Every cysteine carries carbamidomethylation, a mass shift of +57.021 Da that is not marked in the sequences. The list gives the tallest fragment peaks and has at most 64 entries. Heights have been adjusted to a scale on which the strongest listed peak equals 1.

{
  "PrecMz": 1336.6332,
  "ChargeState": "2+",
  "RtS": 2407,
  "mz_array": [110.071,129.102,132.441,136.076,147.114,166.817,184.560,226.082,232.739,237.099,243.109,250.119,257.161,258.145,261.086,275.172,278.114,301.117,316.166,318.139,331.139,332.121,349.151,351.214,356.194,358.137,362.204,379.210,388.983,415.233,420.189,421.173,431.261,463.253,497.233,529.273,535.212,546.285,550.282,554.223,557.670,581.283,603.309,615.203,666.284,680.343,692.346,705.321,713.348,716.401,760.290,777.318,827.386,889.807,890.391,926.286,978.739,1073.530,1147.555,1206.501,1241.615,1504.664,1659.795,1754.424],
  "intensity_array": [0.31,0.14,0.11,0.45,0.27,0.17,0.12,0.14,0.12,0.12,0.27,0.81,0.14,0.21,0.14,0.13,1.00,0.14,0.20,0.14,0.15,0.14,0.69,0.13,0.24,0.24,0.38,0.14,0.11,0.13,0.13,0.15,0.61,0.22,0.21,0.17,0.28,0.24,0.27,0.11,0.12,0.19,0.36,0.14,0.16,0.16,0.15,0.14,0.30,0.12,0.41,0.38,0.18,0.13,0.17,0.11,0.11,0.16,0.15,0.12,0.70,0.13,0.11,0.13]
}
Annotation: imm. H (110.071) | y(1)-H2O (129.102) | imm. Y (136.076) | y(1) (147.114) | int(NQ) (243.109) | a(2) (250.119) | y(2)-H2O (257.161) | y(2)-NH3 (258.145) | b(2)-NH3 (261.086) | y(2) (275.172) | b(2) (278.114) | int(ADN) (301.117) | int(PAF) (316.166) | b(3)-H2O (331.139) | b(3)-NH3 (332.121) | b(3) (349.151) | int(NQI) (356.194) | int(DNQ) (358.137) | y(3) (362.204) | int(IAGH) (379.210) | int(PAFV) (415.233) | b(4) (420.189) | int(YAAD) (421.173) | y(4) (463.253) | b(5) (535.212) | y(5) (550.282) | y(6) (713.348) | b(7)-NH3 (760.290) | b(7) (777.318) | y(7) (827.386) | b(8) (890.391) | y(9) (1073.530) | y(11) (1241.615)
Proposed sequence: NYAADNQIYIAGHPAFVNYSTSQK 99%
Elemental formula: C120H174N32O38
Calculated monoisotopic mass: 2671.2667 Da
Precursor error: -5.5 ppm
Intensity explained: 66%
Cleavages seen: 15 of 23
Protein match: Heterogeneous nuclear ribonucleoprotein L (HNRNPL, P14866)
Stretches of unproven order: N1-Y2, N6-Q7, Y9-H13, P14-A15, F16-V17

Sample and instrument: The sample was prepared from Homo sapiens. Conditions of this sample: clinical group: histologically normal; time: adult; material: monocytes; extract: basic reversed-phase peptide fractionation; method: basic reversed-phase fractionation, LTQ Orbitrap Velos; fraction: 21. Fragmentation was done with HCD.